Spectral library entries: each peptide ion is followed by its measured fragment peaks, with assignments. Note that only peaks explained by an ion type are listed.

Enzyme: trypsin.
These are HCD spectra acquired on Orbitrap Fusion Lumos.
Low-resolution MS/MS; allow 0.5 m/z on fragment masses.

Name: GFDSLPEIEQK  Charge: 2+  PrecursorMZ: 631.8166
m_z:177.10 rel:211 ann:a2 / m_z:205.07 rel:136 ann:b2 / m_z:257.21 rel:21 ann:y2-H2O / m_z:258.10 rel:55 ann:y2-NH3 / m_z:275.14 rel:43 ann:y2 / m_z:320.16 rel:73 ann:b3 / m_z:372.21 rel:42 ann:y6++ / m_z:386.23 rel:75 ann:y3-H2O / m_z:389.14 rel:94 ann:b4-H2O / m_z:390.14 rel:18 ann:b4-H2O isotope
m_z:404.20 rel:76 ann:y3 / m_z:405.13 rel:13 ann:y3 isotope / m_z:407.19 rel:85 ann:b4 / m_z:408.18 rel:10 ann:b4 isotope / m_z:492.29 rel:58 ann:a5 / m_z:502.33 rel:35 ann:b5-H2O / m_z:517.37 rel:90 ann:y4 / m_z:518.31 rel:20 ann:y4 isotope / m_z:520.32 rel:23 ann:b5 / m_z:646.40 rel:32 ann:y5
m_z:725.42 rel:22 ann:y6-H2O / m_z:726.38 rel:27 ann:y6-NH3 / m_z:743.42 rel:999 ann:y6 / m_z:744.43 rel:345 ann:y6 isotope / m_z:856.55 rel:81 ann:y7 / m_z:857.48 rel:23 ann:y7 isotope / m_z:943.56 rel:115 ann:y8 / m_z:944.55 rel:38 ann:y8 isotope / m_z:1058.51 rel:164 ann:y9 / m_z:1059.56 rel:85 ann:y9 isotope
Estimated probability: 99%

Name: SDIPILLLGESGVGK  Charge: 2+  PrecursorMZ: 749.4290
m_z:175.08 rel:39 ann:a2 / m_z:203.06 rel:91 ann:b2 / m_z:204.13 rel:186 ann:y2 / m_z:303.21 rel:41 ann:y3 / m_z:316.19 rel:123 ann:b3 / m_z:360.25 rel:111 ann:y4 / m_z:385.24 rel:40 ann:a4 / m_z:395.28 rel:34 ann:b4-H2O / m_z:413.28 rel:193 ann:b4 / m_z:414.28 rel:49 ann:b4 isotope
m_z:447.32 rel:220 ann:y5 / m_z:448.30 rel:32 ann:y5 isotope / m_z:498.37 rel:66 ann:a5 / m_z:508.28 rel:43 ann:b5-H2O / m_z:526.34 rel:180 ann:b5 / m_z:527.33 rel:38 ann:b5 isotope / m_z:576.36 rel:109 ann:y6 / m_z:577.32 rel:39 ann:y6 isotope / m_z:592.11 rel:409 ann:y12++ / m_z:611.41 rel:37 ann:a6
m_z:615.44 rel:55 ann:y7-H2O / m_z:621.40 rel:49 ann:b6-H2O / m_z:633.37 rel:967 ann:y7 / m_z:634.33 rel:287 ann:y7 isotope / m_z:639.41 rel:195 ann:b6 / m_z:640.42 rel:43 ann:b6 isotope / m_z:724.51 rel:36 ann:a7 / m_z:734.54 rel:32 ann:b7-H2O / m_z:746.49 rel:855 ann:y8 / m_z:752.54 rel:136 ann:b7
m_z:753.51 rel:34 ann:b7 isotope / m_z:841.51 rel:37 ann:y9-H2O / m_z:859.60 rel:757 ann:y9 / m_z:860.58 rel:265 ann:y9 isotope / m_z:865.53 rel:29 ann:b8 / m_z:954.59 rel:42 ann:y10-H2O / m_z:972.61 rel:999 ann:y10 / m_z:973.60 rel:398 ann:y10 isotope / m_z:1085.68 rel:221 ann:y11 / m_z:1086.64 rel:108 ann:y11 isotope
m_z:1164.76 rel:55 ann:y12-H2O / m_z:1182.82 rel:942 ann:y12 / m_z:1183.76 rel:577 ann:y12 isotope
Estimated probability: 99%